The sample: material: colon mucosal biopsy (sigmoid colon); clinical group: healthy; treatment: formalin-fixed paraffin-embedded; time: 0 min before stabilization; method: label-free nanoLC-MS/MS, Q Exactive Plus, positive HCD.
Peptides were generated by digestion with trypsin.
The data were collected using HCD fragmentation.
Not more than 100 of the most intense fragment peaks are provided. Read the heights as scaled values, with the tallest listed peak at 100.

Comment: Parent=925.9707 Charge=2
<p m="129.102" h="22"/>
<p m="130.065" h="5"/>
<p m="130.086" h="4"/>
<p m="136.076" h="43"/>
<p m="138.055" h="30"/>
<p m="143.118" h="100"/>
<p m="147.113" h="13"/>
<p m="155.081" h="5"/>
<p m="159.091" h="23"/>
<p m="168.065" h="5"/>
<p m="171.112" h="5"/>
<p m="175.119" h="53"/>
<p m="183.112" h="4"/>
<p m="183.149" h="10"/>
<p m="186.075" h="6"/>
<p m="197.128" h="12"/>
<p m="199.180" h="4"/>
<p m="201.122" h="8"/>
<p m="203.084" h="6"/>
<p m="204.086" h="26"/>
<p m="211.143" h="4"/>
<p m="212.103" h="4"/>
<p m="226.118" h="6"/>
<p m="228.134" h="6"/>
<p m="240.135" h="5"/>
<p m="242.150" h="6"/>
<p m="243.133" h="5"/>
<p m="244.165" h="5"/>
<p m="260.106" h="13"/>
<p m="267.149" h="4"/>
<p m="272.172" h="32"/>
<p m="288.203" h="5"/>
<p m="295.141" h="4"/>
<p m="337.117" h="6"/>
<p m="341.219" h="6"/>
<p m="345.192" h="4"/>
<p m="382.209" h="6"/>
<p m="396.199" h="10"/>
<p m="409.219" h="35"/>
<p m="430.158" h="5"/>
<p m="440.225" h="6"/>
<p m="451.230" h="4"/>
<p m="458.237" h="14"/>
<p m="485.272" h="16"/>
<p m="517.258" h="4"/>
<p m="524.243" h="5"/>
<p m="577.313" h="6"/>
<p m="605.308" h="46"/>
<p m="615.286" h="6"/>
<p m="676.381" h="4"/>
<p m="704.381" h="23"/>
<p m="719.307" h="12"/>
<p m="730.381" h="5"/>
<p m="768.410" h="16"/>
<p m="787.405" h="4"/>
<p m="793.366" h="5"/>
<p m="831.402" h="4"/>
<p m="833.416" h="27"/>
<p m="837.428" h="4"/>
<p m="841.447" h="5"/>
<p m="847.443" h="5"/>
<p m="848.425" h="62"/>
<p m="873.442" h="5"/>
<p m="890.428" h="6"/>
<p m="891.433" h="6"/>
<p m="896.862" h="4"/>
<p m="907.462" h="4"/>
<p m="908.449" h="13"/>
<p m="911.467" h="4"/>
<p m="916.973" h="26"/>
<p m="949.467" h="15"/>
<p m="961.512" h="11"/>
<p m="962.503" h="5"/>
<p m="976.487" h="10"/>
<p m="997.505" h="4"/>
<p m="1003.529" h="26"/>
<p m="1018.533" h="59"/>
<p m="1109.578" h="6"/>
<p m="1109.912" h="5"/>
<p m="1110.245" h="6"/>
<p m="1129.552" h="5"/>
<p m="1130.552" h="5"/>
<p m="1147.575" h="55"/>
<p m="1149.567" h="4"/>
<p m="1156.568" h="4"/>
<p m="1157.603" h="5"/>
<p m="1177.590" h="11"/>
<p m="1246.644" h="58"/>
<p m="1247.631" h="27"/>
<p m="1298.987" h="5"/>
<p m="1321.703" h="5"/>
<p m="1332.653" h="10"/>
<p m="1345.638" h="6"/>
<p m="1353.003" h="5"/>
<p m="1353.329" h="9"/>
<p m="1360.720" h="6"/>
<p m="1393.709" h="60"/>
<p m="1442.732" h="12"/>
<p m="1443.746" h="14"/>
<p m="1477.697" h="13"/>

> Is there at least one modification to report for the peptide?
Yes; acetylation on the N-terminus.

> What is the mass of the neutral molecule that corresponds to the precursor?
1849.927 Da; that is (m/z − 1.00728) times 2.

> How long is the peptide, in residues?
It contains 15 residues.

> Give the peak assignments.
internal-GL-CO: 143.118
y7+: 848.425
y12+: 1393.709
y9+: 1018.533
y11+: 1246.644
y10+: 1147.575
y1+: 175.119
b4+: 605.308
y3+: 409.219
b6+: 833.416
precursor-H2O++: 916.973
b8+: 1003.529
b5+: 704.381
imm W: 159.091
b3+: 458.237
b12+ isotope: 1443.746
b12+: 1442.732
y8+: 961.512
internal-LP-CO: 183.149
b3-H2O+: 440.225
b7+ isotope: 891.433
a4+: 577.313
b7+: 890.428
internal-IN: 228.134
y4+: 524.243
y10-NH3+: 1130.552
y10-H2O+: 1129.552
internal-GL: 171.112
internal-LP: 211.143
y7-NH3+: 831.402
a5+: 676.381

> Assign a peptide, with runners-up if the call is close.
[Acetyl]-TWKFVEGLPINDFSR
Assignment confidence: 0.99
Next best: none found

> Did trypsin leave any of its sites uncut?
1 (after K3).

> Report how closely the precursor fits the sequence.
The deviation from the calculated m/z of 925.9754 is -5.1 ppm.

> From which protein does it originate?
Malate dehydrogenase, cytoplasmic (MDH1, P40925), residues 296 to 310.